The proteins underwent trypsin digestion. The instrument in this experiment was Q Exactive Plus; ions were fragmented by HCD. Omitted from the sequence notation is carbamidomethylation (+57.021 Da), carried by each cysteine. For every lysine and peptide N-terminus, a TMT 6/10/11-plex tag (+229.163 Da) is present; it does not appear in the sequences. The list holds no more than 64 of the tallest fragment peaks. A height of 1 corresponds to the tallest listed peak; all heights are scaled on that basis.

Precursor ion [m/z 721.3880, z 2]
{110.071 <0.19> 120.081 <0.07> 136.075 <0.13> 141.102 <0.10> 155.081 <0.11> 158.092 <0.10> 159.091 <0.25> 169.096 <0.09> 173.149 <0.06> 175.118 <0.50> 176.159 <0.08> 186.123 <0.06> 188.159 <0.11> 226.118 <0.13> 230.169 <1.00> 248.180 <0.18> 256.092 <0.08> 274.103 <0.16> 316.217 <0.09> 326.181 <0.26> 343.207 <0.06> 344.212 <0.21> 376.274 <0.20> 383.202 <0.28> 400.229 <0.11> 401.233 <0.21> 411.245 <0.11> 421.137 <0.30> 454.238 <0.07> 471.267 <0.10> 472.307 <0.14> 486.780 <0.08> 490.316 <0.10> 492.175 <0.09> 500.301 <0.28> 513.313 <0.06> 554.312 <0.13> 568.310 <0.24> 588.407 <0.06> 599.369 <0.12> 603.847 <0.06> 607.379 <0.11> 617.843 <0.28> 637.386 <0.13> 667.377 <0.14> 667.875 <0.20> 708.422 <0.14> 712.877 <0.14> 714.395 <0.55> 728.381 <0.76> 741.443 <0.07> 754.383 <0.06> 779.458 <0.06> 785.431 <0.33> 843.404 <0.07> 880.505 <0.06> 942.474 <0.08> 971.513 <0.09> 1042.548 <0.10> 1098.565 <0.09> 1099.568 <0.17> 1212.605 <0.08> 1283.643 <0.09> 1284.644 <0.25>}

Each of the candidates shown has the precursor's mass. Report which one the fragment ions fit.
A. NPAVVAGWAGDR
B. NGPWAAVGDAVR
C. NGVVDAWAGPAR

C (NGVVDAWAGPAR).

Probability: 99%
Assigned peaks:
| m/z | ion |
|---|---|
| 175.12 | y1 |
| 343.21 | y3 |
| 400.23 | y4 |
| 471.27 | y5 |
| 728.38 | y7 |
| 843.40 | y8 |
| 942.47 | y9 |
| 1098.57 | y11 |
| 344.21 | b1 |
| 401.23 | b2 |
| 500.30 | b3 |
| 599.37 | b4 |
| 714.40 | b5 |
| 785.43 | b6 |
| 971.51 | b7 |
| 1042.55 | b8 |
| 1099.57 | b9 |
| 158.09 | y1-17 |
| 326.18 | y3-17 |
| 383.20 | y4-17 |
| 454.24 | y5-17 |
| 316.22 | a1 |
| 472.31 | a3 |
| 712.88 | p-17^2+ |
| 141.10 | internal PA-28 |
| 155.08 | internal GP |
| 169.10 | internal PA |
| 226.12 | internal AGP |
| 159.09 | W immonium |
| 230.17 | intact tag |